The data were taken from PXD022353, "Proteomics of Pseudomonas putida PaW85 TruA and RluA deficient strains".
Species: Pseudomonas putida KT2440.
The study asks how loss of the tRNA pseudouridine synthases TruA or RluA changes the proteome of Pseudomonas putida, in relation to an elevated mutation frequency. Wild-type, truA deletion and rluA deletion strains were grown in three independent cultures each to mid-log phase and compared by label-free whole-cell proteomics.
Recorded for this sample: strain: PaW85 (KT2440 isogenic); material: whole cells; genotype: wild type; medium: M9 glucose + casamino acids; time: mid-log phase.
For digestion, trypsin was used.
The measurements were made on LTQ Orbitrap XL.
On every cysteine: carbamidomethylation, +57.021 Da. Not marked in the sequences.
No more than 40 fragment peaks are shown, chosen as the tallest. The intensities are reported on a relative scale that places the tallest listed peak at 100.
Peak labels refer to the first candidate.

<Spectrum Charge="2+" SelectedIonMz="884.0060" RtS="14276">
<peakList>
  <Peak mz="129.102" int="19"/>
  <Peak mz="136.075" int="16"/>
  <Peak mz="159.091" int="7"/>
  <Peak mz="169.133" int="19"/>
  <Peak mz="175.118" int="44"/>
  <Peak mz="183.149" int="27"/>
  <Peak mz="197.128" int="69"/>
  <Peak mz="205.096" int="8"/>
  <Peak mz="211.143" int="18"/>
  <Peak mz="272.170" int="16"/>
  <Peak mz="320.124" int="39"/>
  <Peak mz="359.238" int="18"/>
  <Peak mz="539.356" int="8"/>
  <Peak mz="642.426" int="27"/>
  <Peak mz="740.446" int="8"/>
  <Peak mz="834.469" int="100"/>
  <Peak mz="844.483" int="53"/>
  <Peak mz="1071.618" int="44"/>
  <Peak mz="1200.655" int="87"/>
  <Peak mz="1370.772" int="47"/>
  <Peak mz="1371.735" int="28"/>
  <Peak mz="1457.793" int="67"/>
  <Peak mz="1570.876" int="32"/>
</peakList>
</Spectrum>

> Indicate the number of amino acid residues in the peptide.
It contains 17 residues.

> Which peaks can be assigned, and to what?
  175.118 y1
  359.238 y3
  642.426 y6
  844.483 y8
  1071.618 y10
  1200.655 y11
  1370.772 y13
  1457.793 y14
  1570.876 y15
  834.469 y16++
  197.128 b2
  169.133 a2
  183.149 internal PL-CO
  211.143 internal PL

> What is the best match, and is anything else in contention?
#1 VPLSGLENLSDLAVALR | 99%

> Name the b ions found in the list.
b2.

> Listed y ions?
y1, y3, y6, y8, y10, y11, y13, y14, y15 and y16.

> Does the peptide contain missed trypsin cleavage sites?
No missed cleavages.